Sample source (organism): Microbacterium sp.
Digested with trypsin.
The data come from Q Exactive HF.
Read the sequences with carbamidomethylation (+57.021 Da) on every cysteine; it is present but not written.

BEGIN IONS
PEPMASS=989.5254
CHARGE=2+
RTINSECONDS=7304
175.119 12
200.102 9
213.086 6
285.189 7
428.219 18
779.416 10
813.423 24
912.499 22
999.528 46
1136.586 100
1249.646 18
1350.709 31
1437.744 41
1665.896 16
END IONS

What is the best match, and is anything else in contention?
AAGIDLSTIHSVASFFVSR
Reliability: 0.99

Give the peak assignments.
175.12 -> y1, 813.42 -> y7, 912.50 -> y8, 999.53 -> y9, 1136.59 -> y10, 1249.65 -> y11, 1350.71 -> y12, 1437.74 -> y13, 200.10 -> b3, 428.22 -> b5

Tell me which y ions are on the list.
y1, y7, y8, y9, y10, y11, y12 and y13.

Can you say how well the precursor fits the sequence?
The error is +2.2 ppm relative to the theoretical m/z of 989.5233.

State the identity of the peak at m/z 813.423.
m/z 813.423: y7, the last 7 residues (ASFFVSR), charge 1+.

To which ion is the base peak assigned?
Ion: y10. m/z: 1136.586. Corresponds to the last 10 residues (HSVASFFVSR), charge 1+.